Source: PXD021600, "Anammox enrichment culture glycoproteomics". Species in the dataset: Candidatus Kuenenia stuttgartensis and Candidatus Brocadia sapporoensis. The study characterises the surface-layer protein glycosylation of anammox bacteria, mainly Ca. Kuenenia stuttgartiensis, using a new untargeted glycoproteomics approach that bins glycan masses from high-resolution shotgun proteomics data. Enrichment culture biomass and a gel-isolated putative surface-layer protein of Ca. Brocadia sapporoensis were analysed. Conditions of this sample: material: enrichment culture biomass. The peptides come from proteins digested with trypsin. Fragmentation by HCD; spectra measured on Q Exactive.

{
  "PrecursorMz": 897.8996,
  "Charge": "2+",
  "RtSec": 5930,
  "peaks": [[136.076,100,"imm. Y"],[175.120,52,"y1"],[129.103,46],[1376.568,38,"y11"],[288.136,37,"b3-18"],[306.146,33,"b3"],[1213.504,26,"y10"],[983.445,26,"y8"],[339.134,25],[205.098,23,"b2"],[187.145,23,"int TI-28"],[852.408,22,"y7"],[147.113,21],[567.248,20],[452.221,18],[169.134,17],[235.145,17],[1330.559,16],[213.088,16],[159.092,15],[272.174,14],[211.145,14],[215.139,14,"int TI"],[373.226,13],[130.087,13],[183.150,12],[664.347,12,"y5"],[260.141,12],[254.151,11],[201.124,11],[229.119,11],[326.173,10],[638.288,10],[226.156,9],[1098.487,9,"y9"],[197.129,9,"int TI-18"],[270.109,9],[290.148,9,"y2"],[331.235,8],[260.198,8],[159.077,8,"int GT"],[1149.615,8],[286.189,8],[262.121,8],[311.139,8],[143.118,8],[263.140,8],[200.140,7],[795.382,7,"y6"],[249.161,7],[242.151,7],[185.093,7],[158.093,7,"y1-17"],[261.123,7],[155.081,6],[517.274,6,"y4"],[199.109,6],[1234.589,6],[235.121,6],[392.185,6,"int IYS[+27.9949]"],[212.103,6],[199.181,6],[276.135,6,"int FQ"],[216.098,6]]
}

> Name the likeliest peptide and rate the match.
FGTIYS[+27.9949]DMGMFQVDR
P(correct): 90%
Next best: nothing close